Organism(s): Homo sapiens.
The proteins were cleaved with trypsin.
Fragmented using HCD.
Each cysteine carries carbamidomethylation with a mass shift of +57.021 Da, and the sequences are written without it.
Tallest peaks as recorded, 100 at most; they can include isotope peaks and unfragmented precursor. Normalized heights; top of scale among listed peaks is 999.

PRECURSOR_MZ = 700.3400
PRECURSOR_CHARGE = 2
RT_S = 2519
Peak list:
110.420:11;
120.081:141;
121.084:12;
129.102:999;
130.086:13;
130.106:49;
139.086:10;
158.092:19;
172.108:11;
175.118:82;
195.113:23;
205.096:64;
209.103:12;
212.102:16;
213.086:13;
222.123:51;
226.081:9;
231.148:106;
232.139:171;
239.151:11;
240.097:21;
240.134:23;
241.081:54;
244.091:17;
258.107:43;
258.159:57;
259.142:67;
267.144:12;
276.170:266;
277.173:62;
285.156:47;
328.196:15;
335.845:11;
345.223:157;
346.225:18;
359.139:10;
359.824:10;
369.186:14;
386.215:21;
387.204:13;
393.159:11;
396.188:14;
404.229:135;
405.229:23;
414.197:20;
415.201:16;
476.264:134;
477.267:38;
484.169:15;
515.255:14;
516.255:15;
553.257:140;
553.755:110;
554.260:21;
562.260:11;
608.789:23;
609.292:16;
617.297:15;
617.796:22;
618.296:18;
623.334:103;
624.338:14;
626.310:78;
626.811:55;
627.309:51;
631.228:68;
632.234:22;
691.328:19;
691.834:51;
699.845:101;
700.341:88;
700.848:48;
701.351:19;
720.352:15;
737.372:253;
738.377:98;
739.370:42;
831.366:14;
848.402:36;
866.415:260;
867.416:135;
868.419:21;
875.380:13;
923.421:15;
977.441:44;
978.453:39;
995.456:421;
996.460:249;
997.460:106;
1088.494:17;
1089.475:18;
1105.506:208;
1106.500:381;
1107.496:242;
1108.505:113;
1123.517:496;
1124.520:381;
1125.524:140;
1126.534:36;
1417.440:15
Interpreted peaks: 1123.517 y9; 995.456 y8; 1106.500 y9-17; 1124.520 y9 iso1; 276.170 b2; 866.415 y7; 737.372 y6; 996.460 y8 iso1; 1107.496 y9-17 iso1; 1105.506 y9-18; 232.139 y2; 345.223 y3; 120.081 imm F; 553.257 y9-18(2+); 1125.524 y9 iso2; 404.229 b3; 867.416 y7 iso1; 476.264 y4; 1108.505 y9-17 iso2; 553.755 y9-18(2+) iso1; 997.460 y8 iso2; 623.334 y5; 699.845 precursor(2+); 738.377 y6 iso1; 700.341 precursor(2+) iso1; 175.118 y1; 626.310 y10(2+); 259.142 b2-17; 277.173 b2 iso1; 258.159 b2-18; 626.811 y10(2+) iso1; 691.834 precursor-17(2+) iso1; 627.309 y10(2+) iso2; 700.848 precursor(2+) iso2; 977.441 y8-18; 258.107 internal QE; 978.453 y8-18 iso1; 477.267 y4 iso1; 1126.534 y9 iso3; 848.402 y7-18; 405.229 b3 iso1; 617.796 y10-17(2+); 554.260 y9-18(2+) iso2; 868.419 y7 iso2; 386.215 b3-18; 240.097 internal QE-18; 158.092 y1-17; 701.351 precursor(2+) iso3; 691.328 precursor-17(2+); 346.225 y3 iso1; 618.296 y10-17(2+) iso1; 244.091 internal EN; 720.352 y6-17; 617.297 y10-18(2+); 923.421 b7; 516.255 b4-18 iso1; 328.196 y3-17; 369.186 y6(2+); 624.338 y5 iso1; 515.255 b4-18; 387.204 b3-17; 121.084 imm F iso1; 562.260 y9(2+); 393.159 internal NFM; 226.081 internal EN-18
Call: FKQEENFMLGR via the M+1 peak [probable]
Elemental formula: C62H95N17O18S
Share of listed intensity explained: 77%
Bond coverage: 10 of 10
Source protein: Beta-galactosidase-1-like protein 3 (GLB1L3, Q8NCI6)
Residues: 33-43
Species: Homo sapiens